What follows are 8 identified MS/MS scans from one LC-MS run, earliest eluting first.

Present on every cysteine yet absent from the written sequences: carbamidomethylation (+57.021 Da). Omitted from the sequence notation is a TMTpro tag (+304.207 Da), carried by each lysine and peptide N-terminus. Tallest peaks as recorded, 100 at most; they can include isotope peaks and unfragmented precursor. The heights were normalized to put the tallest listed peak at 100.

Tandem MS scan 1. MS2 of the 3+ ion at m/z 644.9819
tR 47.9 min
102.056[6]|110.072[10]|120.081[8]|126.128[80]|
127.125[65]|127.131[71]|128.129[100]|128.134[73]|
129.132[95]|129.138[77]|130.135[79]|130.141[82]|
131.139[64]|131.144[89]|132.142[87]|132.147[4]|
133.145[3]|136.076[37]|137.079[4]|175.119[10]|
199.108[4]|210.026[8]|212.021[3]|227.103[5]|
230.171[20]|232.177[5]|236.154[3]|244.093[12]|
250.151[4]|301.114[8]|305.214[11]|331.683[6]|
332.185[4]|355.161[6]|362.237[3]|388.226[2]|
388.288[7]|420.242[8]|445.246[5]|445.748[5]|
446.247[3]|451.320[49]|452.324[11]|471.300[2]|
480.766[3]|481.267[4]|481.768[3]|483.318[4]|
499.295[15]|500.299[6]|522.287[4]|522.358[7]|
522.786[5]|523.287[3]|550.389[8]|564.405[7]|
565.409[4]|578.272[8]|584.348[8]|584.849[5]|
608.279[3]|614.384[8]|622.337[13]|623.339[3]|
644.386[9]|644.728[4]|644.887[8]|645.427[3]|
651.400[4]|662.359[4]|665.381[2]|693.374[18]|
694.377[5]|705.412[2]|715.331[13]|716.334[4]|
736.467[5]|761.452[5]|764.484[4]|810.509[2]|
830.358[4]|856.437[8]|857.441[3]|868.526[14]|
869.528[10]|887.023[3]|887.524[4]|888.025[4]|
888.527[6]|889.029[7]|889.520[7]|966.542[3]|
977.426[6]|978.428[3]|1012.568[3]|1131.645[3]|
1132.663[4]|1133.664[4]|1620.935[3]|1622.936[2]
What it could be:
#1 STEAYVFDHSNMAR picked at isotope +1 (confident, 99%)
Peak annotations: {"175.119": "y1 +R", "578.272": "y5", "715.331": "y6 +H", "830.358": "y7 +D", "977.426": "y8 +F", "622.337": "b3 +STE", "693.374": "b4 +A", "856.437": "b5 +Y", "665.381": "a4", "102.056": "imm. E", "110.072": "imm. H", "120.081": "imm. F", "136.076": "imm. Y", "305.214": "whole tag", "126.128": "reporter", "127.125": "reporter", "127.131": "reporter", "128.129": "reporter", "128.134": "reporter", "129.132": "reporter", "129.138": "reporter", "130.135": "reporter", "130.141": "reporter", "131.139": "reporter", "131.144": "reporter", "132.142": "reporter", "132.147": "reporter", "133.145": "reporter", "137.079": "imm. Y iso1", "623.339": "b3 iso1", "694.377": "b4 iso1", "716.334": "y6 iso1", "857.441": "b5 iso1", "978.428": "y8 iso1"}

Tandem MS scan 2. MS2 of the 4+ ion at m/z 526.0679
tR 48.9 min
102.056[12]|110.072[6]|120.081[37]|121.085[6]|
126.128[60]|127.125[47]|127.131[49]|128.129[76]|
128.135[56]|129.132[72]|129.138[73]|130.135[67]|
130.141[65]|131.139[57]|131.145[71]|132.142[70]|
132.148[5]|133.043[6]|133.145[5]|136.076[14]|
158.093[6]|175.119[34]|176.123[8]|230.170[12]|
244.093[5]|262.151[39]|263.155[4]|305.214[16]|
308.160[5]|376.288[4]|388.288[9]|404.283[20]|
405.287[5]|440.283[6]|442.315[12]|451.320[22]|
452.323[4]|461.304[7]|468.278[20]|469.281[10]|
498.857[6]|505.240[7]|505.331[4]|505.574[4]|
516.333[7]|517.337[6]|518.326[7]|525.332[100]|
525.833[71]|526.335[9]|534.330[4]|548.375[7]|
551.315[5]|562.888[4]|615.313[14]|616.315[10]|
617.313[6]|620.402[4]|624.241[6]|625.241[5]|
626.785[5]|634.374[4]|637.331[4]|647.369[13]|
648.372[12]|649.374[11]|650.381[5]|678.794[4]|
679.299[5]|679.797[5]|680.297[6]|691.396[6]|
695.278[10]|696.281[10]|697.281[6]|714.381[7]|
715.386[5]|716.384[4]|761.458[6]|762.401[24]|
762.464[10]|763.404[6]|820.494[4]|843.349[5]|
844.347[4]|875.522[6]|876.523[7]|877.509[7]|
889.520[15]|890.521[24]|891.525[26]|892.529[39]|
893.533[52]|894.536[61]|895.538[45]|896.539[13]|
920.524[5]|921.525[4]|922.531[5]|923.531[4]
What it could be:
#1 VGGEDVDQLKK picked at isotope +1 (confident, 99%)
Peak annotations: {"451.320": "y1 +K", "442.315": "y2^2+ +K", "498.857": "y3^2+ +L", "562.888": "y4^2+ +Q", "620.402": "y5^2+ +D", "404.283": "b1 +V", "461.304": "b2 +G", "518.326": "b3 +G", "647.369": "b4 +E", "762.401": "b5 +D", "376.288": "a1", "102.056": "imm. E", "305.214": "whole tag", "126.128": "reporter", "127.125": "reporter", "127.131": "reporter", "128.129": "reporter", "128.135": "reporter", "129.132": "reporter", "129.138": "reporter", "130.135": "reporter", "130.141": "reporter", "131.139": "reporter", "131.145": "reporter", "132.142": "reporter", "132.148": "reporter", "133.145": "reporter", "405.287": "b1 iso1", "452.323": "y1 iso1", "648.372": "b4 iso1", "763.404": "b5 iso1"}

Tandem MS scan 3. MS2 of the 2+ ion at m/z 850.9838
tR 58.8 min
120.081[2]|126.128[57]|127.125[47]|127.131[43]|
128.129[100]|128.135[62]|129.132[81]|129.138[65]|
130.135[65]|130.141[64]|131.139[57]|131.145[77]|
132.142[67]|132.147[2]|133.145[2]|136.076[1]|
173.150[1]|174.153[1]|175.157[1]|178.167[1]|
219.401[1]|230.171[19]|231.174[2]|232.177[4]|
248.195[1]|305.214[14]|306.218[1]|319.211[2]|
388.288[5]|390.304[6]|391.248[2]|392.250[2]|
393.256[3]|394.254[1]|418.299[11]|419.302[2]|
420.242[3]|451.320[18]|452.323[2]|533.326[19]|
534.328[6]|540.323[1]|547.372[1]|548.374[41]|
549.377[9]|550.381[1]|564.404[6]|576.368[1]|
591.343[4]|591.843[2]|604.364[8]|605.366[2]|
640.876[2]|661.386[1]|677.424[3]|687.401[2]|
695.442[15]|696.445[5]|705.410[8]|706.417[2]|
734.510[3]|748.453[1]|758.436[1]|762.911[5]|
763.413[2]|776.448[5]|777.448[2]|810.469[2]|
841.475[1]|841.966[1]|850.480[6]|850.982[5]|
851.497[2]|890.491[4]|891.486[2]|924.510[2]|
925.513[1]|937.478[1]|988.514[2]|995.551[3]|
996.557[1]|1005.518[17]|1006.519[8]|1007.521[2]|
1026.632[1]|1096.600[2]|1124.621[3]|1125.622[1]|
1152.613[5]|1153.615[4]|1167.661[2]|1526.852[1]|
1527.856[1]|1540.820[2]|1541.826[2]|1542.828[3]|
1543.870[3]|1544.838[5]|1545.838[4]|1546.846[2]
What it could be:
#1 LDATANDFPK picked at isotope +1 (confident, 99%)
Peak annotations: {"451.320": "y1 +K", "548.374": "y2 +P", "695.442": "y3 +F", "810.469": "y4 +D", "924.510": "y5 +N", "995.551": "y6 +A", "1096.600": "y7 +T", "418.299": "b1 +L", "533.326": "b2 +D", "604.364": "b3 +A", "705.410": "b4 +T", "776.448": "b5 +A", "890.491": "b6 +N", "1005.518": "b7 +D", "687.401": "b4-18", "758.436": "b5-18", "390.304": "a1", "576.368": "a3", "748.453": "a5", "841.475": "parent-18^2+", "841.966": "parent-17^2+", "850.480": "parent^2+", "120.081": "imm. F", "305.214": "whole tag", "126.128": "reporter", "127.125": "reporter", "127.131": "reporter", "128.129": "reporter", "128.135": "reporter", "129.132": "reporter", "129.138": "reporter", "130.135": "reporter", "130.141": "reporter", "131.139": "reporter", "131.145": "reporter", "132.142": "reporter", "132.147": "reporter", "133.145": "reporter", "306.218": "whole tag iso1", "419.302": "b1 iso1", "452.323": "y1 iso1", "534.328": "b2 iso1", "549.377": "y2 iso1", "550.381": "y2 iso2", "605.366": "b3 iso1", "696.445": "y3 iso1", "706.417": "b4 iso1", "777.448": "b5 iso1", "850.982": "parent^2+ iso1", "891.486": "b6 iso1", "925.513": "y5 iso1", "996.557": "y6 iso1", "1006.519": "b7 iso1", "1007.521": "b7 iso2"}

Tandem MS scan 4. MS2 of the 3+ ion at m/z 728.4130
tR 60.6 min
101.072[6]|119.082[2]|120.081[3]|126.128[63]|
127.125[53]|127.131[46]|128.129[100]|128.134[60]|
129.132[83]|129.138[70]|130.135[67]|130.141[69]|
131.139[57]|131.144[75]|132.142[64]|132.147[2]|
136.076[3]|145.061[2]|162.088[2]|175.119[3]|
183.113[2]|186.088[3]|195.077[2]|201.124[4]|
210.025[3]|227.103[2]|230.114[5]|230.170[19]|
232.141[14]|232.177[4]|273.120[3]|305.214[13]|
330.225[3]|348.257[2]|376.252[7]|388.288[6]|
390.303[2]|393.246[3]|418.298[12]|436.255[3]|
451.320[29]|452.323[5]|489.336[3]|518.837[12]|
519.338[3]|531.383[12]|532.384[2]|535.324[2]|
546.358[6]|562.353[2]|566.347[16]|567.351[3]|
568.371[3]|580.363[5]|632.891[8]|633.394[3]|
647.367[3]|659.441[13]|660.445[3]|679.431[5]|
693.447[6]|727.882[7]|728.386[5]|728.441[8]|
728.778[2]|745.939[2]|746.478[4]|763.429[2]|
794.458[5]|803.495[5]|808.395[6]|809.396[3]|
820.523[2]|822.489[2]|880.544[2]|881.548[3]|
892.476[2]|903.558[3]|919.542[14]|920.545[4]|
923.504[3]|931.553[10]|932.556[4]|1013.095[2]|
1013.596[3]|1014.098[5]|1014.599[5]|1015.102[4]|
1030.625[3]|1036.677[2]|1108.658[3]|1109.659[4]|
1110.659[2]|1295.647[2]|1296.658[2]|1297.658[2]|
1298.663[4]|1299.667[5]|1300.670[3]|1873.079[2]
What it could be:
#1 LLQSGQVTQEDIDK picked at isotope +1 (confident, 99%)
Peak annotations: {"451.320": "y1 +K", "566.347": "y2 +D", "679.431": "y3 +I", "794.458": "y4 +D", "923.504": "y5 +E", "418.298": "b1 +L", "531.383": "b2 +L", "659.441": "b3 +Q", "746.478": "b4 +S", "803.495": "b5 +G", "931.553": "b6 +Q", "1030.625": "b7 +V", "1013.596": "b7-17", "390.303": "a1", "903.558": "a6", "273.120": "internal QSG", "101.072": "imm. Q", "305.214": "whole tag", "126.128": "reporter", "127.125": "reporter", "127.131": "reporter", "128.129": "reporter", "128.134": "reporter", "129.132": "reporter", "129.138": "reporter", "130.135": "reporter", "130.141": "reporter", "131.139": "reporter", "131.144": "reporter", "132.142": "reporter", "132.147": "reporter", "452.323": "y1 iso1", "532.384": "b2 iso1", "567.351": "y2 iso1", "660.445": "b3 iso1", "932.556": "b6 iso1", "1014.599": "b7-17 iso1"}

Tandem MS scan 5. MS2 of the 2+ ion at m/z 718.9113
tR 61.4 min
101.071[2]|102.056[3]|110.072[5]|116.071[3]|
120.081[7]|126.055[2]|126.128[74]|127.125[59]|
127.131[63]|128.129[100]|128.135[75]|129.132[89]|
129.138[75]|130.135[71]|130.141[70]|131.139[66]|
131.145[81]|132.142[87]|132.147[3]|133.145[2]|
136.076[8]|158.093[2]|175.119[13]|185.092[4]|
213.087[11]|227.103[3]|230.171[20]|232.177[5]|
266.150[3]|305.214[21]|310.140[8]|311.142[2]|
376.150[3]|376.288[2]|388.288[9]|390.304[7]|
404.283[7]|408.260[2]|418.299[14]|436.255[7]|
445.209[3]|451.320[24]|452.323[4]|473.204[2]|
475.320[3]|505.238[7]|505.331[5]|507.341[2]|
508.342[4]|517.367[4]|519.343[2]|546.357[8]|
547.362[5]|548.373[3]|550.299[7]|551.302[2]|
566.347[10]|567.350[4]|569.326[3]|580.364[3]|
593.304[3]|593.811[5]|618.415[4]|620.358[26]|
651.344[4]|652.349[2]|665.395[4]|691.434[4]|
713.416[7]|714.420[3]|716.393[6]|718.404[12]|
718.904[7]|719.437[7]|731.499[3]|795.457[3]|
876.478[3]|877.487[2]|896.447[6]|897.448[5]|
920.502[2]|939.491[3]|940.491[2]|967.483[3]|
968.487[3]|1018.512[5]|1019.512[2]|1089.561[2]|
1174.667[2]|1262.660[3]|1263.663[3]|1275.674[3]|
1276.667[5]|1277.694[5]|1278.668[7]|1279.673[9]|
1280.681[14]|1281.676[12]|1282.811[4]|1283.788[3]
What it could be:
#1 LSILAESNER picked at isotope +1 (probable, 85%)
Peak annotations: {"175.119": "y1 +R", "505.238": "y4 +SNE", "1018.512": "y9", "418.299": "b1 +L", "505.331": "b2 +S", "618.415": "b3 +I", "731.499": "b4 +L", "158.093": "y1-17", "390.304": "a1", "718.404": "parent^2+", "102.056": "imm. E", "305.214": "whole tag", "126.128": "reporter", "127.125": "reporter", "127.131": "reporter", "128.129": "reporter", "128.135": "reporter", "129.132": "reporter", "129.138": "reporter", "130.135": "reporter", "130.141": "reporter", "131.139": "reporter", "131.145": "reporter", "132.142": "reporter", "132.147": "reporter", "133.145": "reporter", "718.904": "parent^2+ iso1", "1019.512": "y9 iso1"}

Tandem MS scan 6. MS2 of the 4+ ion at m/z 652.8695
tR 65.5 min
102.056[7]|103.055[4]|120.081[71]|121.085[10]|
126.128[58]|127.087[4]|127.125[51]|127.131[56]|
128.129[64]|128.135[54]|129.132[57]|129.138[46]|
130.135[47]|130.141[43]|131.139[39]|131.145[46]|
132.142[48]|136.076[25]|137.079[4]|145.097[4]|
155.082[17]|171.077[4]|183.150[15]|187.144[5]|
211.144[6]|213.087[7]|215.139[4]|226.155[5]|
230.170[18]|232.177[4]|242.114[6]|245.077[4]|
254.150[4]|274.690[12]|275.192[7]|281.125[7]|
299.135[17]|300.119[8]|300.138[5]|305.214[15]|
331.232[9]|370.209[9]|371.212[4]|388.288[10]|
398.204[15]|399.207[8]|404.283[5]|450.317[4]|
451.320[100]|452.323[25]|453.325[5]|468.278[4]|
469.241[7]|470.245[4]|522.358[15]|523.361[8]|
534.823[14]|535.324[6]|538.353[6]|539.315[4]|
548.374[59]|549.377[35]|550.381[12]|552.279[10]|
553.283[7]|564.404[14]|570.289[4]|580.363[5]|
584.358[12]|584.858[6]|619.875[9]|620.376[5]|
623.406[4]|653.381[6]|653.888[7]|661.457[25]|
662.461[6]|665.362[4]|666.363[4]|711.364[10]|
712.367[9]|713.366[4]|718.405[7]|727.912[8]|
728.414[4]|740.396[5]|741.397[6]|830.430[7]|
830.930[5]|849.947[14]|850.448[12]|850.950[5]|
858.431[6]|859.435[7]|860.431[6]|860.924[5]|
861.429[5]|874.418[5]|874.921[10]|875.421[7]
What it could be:
#1 AKMEVATDEDFTPIK picked at isotope +1 (confident, 99%)
Peak annotations: {"451.320": "y1 +K", "564.404": "y2 +I", "661.457": "y3 +P", "331.232": "y3^2+", "534.823": "b4^2+", "584.358": "b5^2+ +V", "619.875": "b6^2+ +A", "727.912": "b8^2+ +TD", "849.947": "b10^2+ +ED", "102.056": "imm. E", "120.081": "imm. F", "305.214": "whole tag", "126.128": "reporter", "127.125": "reporter", "127.131": "reporter", "128.129": "reporter", "128.135": "reporter", "129.132": "reporter", "129.138": "reporter", "130.135": "reporter", "130.141": "reporter", "131.139": "reporter", "131.145": "reporter", "132.142": "reporter", "121.085": "imm. F iso1", "452.323": "y1 iso1", "453.325": "y1 iso2", "535.324": "b4^2+ iso1", "584.858": "b5^2+ iso1", "620.376": "b6^2+ iso1", "662.461": "y3 iso1", "728.414": "b8^2+ iso1", "850.448": "b10^2+ iso1", "850.950": "b10^2+ iso2"}

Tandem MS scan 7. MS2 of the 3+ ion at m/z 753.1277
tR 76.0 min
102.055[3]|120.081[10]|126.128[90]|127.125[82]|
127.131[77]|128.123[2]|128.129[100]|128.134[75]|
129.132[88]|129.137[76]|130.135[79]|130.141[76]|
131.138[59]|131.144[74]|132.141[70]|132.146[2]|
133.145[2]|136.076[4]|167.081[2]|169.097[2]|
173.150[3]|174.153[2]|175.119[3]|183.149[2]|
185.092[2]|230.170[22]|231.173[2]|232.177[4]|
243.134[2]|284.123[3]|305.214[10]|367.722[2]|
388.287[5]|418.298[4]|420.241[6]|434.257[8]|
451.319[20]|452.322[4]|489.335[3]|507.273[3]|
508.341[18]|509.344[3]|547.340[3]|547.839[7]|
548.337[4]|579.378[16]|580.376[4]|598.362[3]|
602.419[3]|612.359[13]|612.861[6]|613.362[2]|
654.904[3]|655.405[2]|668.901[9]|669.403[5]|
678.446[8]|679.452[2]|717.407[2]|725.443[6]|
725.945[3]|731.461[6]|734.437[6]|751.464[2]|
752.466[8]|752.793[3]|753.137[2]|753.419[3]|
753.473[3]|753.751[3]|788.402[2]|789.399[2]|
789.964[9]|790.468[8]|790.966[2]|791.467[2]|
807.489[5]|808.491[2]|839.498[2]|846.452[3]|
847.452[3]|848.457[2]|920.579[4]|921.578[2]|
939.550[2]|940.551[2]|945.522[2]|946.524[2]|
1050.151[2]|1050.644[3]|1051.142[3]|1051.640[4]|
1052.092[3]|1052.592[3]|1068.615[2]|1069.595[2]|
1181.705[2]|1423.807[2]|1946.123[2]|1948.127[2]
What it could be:
#1 ELKDEILEVAGK picked at isotope +1 (confident, 99%)
Peak annotations: {"451.319": "y1 +K", "508.341": "y2 +G", "579.378": "y3 +A", "678.446": "y4 +V", "807.489": "y5 +E", "920.579": "y6 +L", "434.257": "b1 +E", "547.340": "b2 +L", "547.839": "b4^2+ +KD", "612.359": "b5^2+ +E", "668.901": "b6^2+ +I", "725.443": "b7^2+ +L", "789.964": "b8^2+ +E", "839.498": "b9^2+ +V", "752.793": "parent^3+", "243.134": "internal EI", "548.337": "internal KD", "790.468": "internal LKDE", "102.055": "imm. E", "305.214": "whole tag", "126.128": "reporter", "127.125": "reporter", "127.131": "reporter", "128.123": "reporter", "128.129": "reporter", "128.134": "reporter", "129.132": "reporter", "129.137": "reporter", "130.135": "reporter", "130.141": "reporter", "131.138": "reporter", "131.144": "reporter", "132.141": "reporter", "132.146": "reporter", "133.145": "reporter", "452.322": "y1 iso1", "509.344": "y2 iso1", "580.376": "y3 iso1", "612.861": "b5^2+ iso1", "613.362": "b5^2+ iso2", "669.403": "b6^2+ iso1", "679.452": "y4 iso1", "725.945": "b7^2+ iso1", "791.467": "internal LKDE iso1", "808.491": "y5 iso1", "921.578": "y6 iso1"}

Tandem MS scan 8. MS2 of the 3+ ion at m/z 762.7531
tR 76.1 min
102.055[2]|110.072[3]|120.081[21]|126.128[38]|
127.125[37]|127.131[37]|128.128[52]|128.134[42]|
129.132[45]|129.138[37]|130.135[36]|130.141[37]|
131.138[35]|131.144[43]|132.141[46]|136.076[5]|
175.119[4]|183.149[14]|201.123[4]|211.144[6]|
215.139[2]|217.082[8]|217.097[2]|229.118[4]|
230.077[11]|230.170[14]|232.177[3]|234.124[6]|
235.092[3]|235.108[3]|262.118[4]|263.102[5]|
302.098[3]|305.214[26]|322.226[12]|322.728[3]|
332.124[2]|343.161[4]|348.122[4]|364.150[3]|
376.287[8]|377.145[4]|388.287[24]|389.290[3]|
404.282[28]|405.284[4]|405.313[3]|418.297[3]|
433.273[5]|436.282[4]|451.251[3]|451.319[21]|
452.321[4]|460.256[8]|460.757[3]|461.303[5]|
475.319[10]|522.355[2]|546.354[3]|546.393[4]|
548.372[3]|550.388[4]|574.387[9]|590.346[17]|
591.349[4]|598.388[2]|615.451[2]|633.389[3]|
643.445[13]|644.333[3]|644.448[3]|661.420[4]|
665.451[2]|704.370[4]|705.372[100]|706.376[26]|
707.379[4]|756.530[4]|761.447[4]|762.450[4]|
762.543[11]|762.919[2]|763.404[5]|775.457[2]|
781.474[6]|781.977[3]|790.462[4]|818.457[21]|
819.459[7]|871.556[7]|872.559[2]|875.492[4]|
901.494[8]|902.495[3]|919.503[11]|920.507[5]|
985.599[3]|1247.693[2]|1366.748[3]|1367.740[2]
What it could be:
#1 VADDITPLKIDNFDT picked at isotope +1 (confident, 98%)
Peak annotations: {"235.092": "y2 +DT", "1366.748": "y9", "404.282": "b1 +V", "475.319": "b2 +A", "590.346": "b3 +D", "705.372": "b4 +D", "818.457": "b5 +I", "919.503": "b6 +T", "781.474": "b9^2+ +PLK", "102.055": "y1-18", "217.082": "y2-18", "364.150": "y3-18", "901.494": "b6-18", "376.287": "a1", "790.462": "a5", "183.149": "internal PL-28", "201.123": "internal DI-28", "211.144": "internal PL", "215.139": "internal IT", "229.118": "internal DI", "230.077": "internal DN", "234.124": "internal NF-28", "235.108": "internal FD-28", "262.118": "internal NF", "263.102": "internal FD", "302.098": "internal ADD", "343.161": "internal IDN", "377.145": "internal DNF", "546.393": "internal LK", "643.445": "internal PLK", "661.420": "internal KID", "756.530": "internal PLKI", "775.457": "internal KIDN", "871.556": "internal PLKID", "985.599": "internal PLKIDN", "120.081": "imm. F", "305.214": "whole tag", "126.128": "reporter", "127.125": "reporter", "127.131": "reporter", "128.128": "reporter", "128.134": "reporter", "129.132": "reporter", "129.138": "reporter", "130.135": "reporter", "130.141": "reporter", "131.138": "reporter", "131.144": "reporter", "132.141": "reporter", "405.284": "b1 iso1", "591.349": "b3 iso1", "644.448": "internal PLK iso1", "706.376": "b4 iso1", "707.379": "b4 iso2", "781.977": "b9^2+ iso1", "819.459": "b5 iso1", "872.559": "internal PLKID iso1", "902.495": "b6-18 iso1", "920.507": "b6 iso1", "1367.740": "y9 iso1"}

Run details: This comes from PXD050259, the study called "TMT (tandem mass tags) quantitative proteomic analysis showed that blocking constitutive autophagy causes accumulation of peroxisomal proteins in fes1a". The sample derives from Arabidopsis thaliana. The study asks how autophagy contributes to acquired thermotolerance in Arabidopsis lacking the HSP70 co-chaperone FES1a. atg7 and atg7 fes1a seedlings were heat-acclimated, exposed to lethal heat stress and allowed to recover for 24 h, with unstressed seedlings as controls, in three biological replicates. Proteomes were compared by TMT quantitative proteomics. Sample details: material: seedlings; medium: MS solid medium. Digest: trypsin. MS instrument: Q Exactive HF | fragmentation: HCD.